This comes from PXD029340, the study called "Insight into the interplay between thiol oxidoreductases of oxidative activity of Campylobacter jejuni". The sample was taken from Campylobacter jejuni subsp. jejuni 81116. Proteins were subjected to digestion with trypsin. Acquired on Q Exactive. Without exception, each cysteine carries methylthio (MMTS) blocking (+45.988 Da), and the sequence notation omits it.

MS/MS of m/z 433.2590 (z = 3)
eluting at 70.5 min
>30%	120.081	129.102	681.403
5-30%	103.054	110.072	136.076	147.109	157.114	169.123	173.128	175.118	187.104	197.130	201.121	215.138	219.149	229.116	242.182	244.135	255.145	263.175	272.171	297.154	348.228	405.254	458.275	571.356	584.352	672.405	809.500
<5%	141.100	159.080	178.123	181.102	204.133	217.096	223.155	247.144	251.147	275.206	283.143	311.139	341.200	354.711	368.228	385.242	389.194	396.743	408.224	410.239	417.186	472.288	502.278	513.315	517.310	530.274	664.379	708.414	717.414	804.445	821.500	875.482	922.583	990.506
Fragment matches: y1 +R = 175.118 | y2 +P = 272.171 | y4 +QL = 513.315 | y5 +A = 584.352 | y6 +P = 681.403 | y7 +K = 809.500 | y7++ = 405.254 | y8 +L = 922.583 | b2 +FV = 247.144 | y2-NH3 = 255.145 | y3-NH3 = 368.228 | y6-NH3 = 664.379 | y7-NH3++ = 396.743 | y9-H2O++ = 517.310 | a2 = 219.149 | int. VE = 229.116 | int. PAQ = 297.154 | int. PAQL = 410.239 | immonium F = 120.081
Leading candidate: FVELKPAQLPR 99%
PTMs: none
Chemical formula: C61H100N16O15
Theoretical neutral mass: 1296.7554 Da
Backbone bonds with an ion: 8 of 10